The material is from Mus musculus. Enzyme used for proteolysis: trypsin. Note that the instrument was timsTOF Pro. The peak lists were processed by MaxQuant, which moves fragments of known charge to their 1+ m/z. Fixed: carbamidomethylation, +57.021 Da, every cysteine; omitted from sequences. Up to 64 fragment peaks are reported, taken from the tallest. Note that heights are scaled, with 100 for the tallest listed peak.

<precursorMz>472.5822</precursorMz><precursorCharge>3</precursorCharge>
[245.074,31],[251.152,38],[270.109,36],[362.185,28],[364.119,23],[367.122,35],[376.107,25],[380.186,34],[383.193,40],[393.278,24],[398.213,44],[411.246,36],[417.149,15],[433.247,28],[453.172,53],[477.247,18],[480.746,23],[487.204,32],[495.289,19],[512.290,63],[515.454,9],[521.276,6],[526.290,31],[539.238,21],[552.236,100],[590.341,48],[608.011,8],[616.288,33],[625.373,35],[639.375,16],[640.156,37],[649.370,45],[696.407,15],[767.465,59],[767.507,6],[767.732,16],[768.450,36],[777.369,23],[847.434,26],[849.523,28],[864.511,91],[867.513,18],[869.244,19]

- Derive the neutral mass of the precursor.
  From (m/z − 1.00728) × 3 we get 1414.725 Da.

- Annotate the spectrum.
  512.29  y4
625.37  y5 +L
696.41  y6 +A
767.47  y7 +A
864.51  y8 +P
453.17  b4
552.24  b5 +V
364.12  b3-H2O
383.19  DAVP internal

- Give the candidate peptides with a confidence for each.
  * HEDAVPAALHSLR	confident

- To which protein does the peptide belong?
  Zinc finger, MYND domain containing 12 (Zmynd12, A2BGJ5), residues 104 to 116.

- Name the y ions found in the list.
  y4, y5, y6, y7 and y8.